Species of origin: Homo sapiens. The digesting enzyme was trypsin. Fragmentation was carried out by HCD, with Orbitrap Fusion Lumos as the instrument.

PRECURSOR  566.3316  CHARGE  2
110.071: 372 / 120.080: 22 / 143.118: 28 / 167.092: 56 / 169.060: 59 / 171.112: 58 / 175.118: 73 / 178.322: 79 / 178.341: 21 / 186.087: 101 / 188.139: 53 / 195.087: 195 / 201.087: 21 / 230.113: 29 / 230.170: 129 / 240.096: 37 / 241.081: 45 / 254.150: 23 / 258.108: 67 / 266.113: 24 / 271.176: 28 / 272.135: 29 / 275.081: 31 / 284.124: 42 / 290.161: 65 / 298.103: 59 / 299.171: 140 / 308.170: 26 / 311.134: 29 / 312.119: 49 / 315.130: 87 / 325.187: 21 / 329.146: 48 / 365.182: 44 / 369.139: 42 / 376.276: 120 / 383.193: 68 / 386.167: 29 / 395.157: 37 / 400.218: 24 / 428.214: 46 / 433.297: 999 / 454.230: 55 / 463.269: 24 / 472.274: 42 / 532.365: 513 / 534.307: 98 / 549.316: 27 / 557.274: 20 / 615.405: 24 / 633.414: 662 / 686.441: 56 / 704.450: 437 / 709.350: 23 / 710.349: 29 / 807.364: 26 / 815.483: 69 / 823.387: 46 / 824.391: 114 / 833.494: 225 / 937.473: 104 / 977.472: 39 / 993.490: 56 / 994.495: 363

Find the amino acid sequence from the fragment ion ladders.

Neutral precursor mass: 1130.649 Da, from m/z 566.3316 at charge 2+.

y ions: C-terminus first, starting mass water plus a proton (19.018):
y1 376.276: +357.258 = K(+229.16)
y2 433.297: +57.021 = G
y3 532.365: +99.068 = V
y4 633.414: +101.049 = T
y5 704.450: +71.036 = A
y6 833.494: +129.044 = E
Subtracting the last y ion from MH+: 298.16 = a stretch that the mass alone does not identify

b ladder, starting at 1.007 for a proton, read from the N-terminus:
b2 171.112: +170.105 = a gap, perhaps A + V, or G + L/I
b3 299.171: +128.059 = Q
b4 428.214: +129.043 = E

Together the steps give <gap 170.105>QEATVGK[+229.1629], with each open stretch written as its mass.

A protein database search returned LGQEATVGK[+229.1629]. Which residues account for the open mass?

LG accounts for the 170.105 gap (calc. 170.106).
The whole peptide comes to 1130.650 Da, against 1130.649 measured.

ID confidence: confident
Peak identities: a2 143.118, b2 171.112, int GQ 186.087, int EA 201.087, int QE-28 230.113, cleaved tag 230.170, int QE-18 240.096, int QE 258.108, a3 271.176, b3 299.171, int QEA-18 311.134, int GQE 315.130, int QEA 329.146, y1 376.276, int GQEA 386.167, a4 400.218, b4 428.214, y2 433.297, y7-18(2+) 472.274, y3 532.365, y4-18 615.405, y4 633.414, y5-18 686.441, y5 704.450, y6-18 815.483, y6 833.494